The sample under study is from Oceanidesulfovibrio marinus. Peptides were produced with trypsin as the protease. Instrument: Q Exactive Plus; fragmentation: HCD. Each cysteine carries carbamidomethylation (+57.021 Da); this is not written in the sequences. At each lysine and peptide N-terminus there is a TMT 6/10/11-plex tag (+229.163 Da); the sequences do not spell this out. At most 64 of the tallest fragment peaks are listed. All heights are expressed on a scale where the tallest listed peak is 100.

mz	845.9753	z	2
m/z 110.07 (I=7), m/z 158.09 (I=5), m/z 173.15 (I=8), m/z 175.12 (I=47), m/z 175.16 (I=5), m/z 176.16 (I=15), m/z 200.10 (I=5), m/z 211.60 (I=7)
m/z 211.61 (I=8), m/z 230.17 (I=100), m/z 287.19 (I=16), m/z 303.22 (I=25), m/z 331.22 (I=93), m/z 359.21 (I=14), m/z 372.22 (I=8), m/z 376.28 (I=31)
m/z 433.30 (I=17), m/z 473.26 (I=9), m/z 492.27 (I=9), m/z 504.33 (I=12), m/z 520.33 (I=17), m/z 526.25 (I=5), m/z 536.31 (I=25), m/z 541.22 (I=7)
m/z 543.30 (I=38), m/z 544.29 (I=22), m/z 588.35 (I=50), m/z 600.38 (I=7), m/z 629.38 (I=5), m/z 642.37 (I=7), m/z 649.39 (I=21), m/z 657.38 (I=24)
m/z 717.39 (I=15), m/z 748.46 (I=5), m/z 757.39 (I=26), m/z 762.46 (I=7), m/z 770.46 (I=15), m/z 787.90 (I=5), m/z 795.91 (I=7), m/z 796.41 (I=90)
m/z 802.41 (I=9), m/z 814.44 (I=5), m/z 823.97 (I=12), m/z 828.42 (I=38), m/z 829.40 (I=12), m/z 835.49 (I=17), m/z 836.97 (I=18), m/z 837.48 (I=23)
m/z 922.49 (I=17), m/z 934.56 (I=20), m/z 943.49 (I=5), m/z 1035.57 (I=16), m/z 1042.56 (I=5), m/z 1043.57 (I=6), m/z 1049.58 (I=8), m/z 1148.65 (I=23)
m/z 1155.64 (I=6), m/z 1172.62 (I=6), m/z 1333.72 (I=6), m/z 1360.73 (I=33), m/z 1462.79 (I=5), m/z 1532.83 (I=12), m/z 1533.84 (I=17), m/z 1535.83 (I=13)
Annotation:
- 376.28: y1
- 536.31: y2
- 649.39: y3
- 748.46: y4
- 835.49: y5
- 934.56: y6
- 1049.58: y7
- 1148.65: y8
- 1360.73: y10
- 331.22: b1
- 543.30: b3
- 642.37: b4
- 757.39: b5
- 943.49: b7
- 1042.56: b8
- 1155.64: b9
- 303.22: a1
- 836.97: precursor-H2O²⁺
- 526.25: PDVDV internal
- 230.17: whole tag
- 837.48: precursor-H2O²⁺ 13C
- 1043.57: b8 13C
Proposed peptides:
1. TPDVDVSVICK [0.99]
PTMs: only the fixed ones
Formula: C68[13C]8H129N15[15N]2O23S
Precursor mass error: -1.0 ppm
Share of listed intensity explained: 46%
Bonds covered: 9 of 10
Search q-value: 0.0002
Source protein: CBS domain-containing protein (DQK91_06255, A0A6P1ZJS4)
Observed mass: 1689.936 Da
Residues whose order the peaks leave open: P2-D3